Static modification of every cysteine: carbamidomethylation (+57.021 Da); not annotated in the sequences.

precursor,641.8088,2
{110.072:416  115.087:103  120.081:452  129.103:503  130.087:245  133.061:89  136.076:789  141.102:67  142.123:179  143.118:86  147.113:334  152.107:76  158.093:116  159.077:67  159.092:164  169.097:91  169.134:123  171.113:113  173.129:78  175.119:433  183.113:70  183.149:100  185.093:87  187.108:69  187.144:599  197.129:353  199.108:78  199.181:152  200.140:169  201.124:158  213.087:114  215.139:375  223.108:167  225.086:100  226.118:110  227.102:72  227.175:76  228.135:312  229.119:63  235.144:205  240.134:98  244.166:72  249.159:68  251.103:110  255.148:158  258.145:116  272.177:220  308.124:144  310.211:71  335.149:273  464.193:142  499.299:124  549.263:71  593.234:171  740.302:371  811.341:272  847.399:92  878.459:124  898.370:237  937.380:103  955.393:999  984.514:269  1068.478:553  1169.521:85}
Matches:
#1 LTLGSAFEECR - confident
PTMs: only the fixed ones
Molecular formula: C54H87N15O19S
Share of listed intensity explained: 47%
Bond coverage: 10 of 10
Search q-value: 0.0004
Precursor neutral mass: 1281.603 Da
Stretches of unproven order: none
Peak annotations:
{110.072:416(none)  115.087:103(none)  120.081:452(immonium F)  129.103:503(none)  130.087:245(none)  133.061:89(none)  136.076:789(none)  141.102:67(none)  142.123:179(none)  143.118:86(LG-CO internal)  147.113:334(none)  152.107:76(none)  158.093:116(y1-NH3)  159.077:67(SA internal)  159.092:164(none)  169.097:91(none)  169.134:123(none)  171.113:113(LG internal)  173.129:78(none)  175.119:433(y1)  183.113:70(none)  183.149:100(none)  185.093:87(none)  187.108:69(none)  187.144:599(a2)  197.129:353(b2-H2O)  199.108:78(none)  199.181:152(none)  200.140:169(none)  201.124:158(none)  213.087:114(none)  215.139:375(b2)  223.108:167(none)  225.086:100(none)  226.118:110(none)  227.102:72(none)  227.175:76(none)  228.135:312(none)  229.119:63(none)  235.144:205(none)  240.134:98(LGS-H2O internal)  244.166:72(none)  249.159:68(none)  251.103:110(none)  255.148:158(none)  258.145:116(LGS internal)  272.177:220(none)  308.124:144(none)  310.211:71(b3-H2O)  335.149:273(y2)  464.193:142(y3)  499.299:124(none)  549.263:71(none)  593.234:171(y4)  740.302:371(y5)  811.341:272(y6)  847.399:92(none)  878.459:124(none)  898.370:237(y7)  937.380:103(y8-H2O)  955.393:999(y8)  984.514:269(none)  1068.478:553(y9)  1169.521:85(y10)}

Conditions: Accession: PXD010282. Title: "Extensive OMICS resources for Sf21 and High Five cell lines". Species listed for the study: Spodoptera frugiperda and Trichoplusia ni. Recorded for this sample: strain: Sf21; material: cells; extract: tryptic peptides, high pH reversed-phase prefractionated; method: MaxQuant Andromeda peak list, HCD FTMS. Proteins were proteolysed with trypsin. Note that fragments of known charge are reported as if singly charged.